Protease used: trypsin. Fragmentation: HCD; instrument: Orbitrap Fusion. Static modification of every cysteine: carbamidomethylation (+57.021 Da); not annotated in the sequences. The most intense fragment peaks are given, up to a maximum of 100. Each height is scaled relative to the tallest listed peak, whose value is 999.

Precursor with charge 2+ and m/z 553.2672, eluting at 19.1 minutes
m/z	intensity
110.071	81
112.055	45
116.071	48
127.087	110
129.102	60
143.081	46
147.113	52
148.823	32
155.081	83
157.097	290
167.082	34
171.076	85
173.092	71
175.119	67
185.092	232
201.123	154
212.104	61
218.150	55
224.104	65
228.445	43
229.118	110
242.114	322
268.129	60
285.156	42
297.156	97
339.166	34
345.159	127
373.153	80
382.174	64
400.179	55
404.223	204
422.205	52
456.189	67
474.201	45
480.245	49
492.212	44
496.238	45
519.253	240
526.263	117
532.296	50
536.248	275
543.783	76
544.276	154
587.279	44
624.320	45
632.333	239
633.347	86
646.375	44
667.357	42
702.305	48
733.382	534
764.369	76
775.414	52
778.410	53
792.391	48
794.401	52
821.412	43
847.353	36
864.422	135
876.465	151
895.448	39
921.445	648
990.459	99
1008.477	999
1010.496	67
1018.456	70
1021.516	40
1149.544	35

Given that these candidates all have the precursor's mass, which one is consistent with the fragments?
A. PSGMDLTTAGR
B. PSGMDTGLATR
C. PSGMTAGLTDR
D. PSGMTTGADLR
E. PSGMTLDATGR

Option E.

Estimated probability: 99%
Annotated peaks:
y1+	175.119
y4+	404.223
y5+	519.253
y6+	632.333
y7+	733.382
y8+	864.422
y9+	921.445
y10+	1008.477
b2+	185.092
b3+	242.114
b4+	373.153
b5+	474.201
b6+	587.279
b7+	702.305
y10-H2O+	990.459
b2-H2O+	167.082
b3-H2O+	224.104
b5-H2O+	456.189
a2+	157.097
a4+	345.159
int AT-H2O	155.081
int AT	173.092
int LD-CO	201.123
int LD	229.118